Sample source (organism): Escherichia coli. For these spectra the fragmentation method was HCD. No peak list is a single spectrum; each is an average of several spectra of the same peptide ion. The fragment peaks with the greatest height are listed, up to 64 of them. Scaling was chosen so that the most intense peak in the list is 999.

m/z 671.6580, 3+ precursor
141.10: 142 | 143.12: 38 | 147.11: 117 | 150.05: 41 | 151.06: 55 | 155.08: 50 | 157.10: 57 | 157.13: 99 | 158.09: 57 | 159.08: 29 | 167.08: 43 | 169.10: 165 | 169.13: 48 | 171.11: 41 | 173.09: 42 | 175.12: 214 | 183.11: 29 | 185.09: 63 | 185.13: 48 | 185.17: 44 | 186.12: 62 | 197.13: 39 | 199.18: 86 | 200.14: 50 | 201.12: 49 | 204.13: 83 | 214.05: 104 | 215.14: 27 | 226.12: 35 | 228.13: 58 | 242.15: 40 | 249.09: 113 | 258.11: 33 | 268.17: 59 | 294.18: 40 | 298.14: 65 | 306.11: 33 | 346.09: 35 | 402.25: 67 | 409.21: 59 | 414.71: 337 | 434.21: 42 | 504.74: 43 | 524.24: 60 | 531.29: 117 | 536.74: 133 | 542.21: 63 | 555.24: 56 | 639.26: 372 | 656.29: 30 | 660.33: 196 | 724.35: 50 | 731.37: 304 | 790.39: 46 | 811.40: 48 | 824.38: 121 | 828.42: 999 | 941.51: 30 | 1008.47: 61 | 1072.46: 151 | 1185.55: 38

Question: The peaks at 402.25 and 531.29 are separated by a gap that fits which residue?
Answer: A residue mass of 129.04, that of glutamate (E), matches the observed gap of 129.04.

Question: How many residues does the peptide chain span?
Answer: It contains 18 residues.

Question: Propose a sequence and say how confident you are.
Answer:
1. TM(+15.99)GKPPVDDDIPAEEQVR | confident

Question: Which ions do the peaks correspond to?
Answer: 141.10 is internal PA-CO, 158.09 is y1-NH3, 169.10 is internal PA, 169.13 is internal PV-CO, 175.12 is y1, 185.09 is b2-CH4SO, 186.12 is internal GK, 197.13 is internal PV, 200.14 is internal QV-CO, 228.13 is internal QV, 249.09 is b2, 258.11 is internal EQ, 294.18 is internal PPV, 298.14 is internal PAE, 306.11 is b3, 346.09 is internal DDD, 402.25 is y3, 409.21 is internal PPVD, 414.71 is y7++, 434.21 is b4, 524.24 is internal PPVDD, 531.29 is y4, 536.74 is b10++, 542.21 is internal PVDDD, 555.24 is internal PAEEQ, 639.26 is internal PPVDDD, 660.33 is y5, 731.37 is y6, 790.39 is y14++, 811.40 is y7-NH3, 828.42 is y7, 941.51 is y8, 1008.47 is b10-CH4SO, 1072.46 is b10, 1185.55 is b11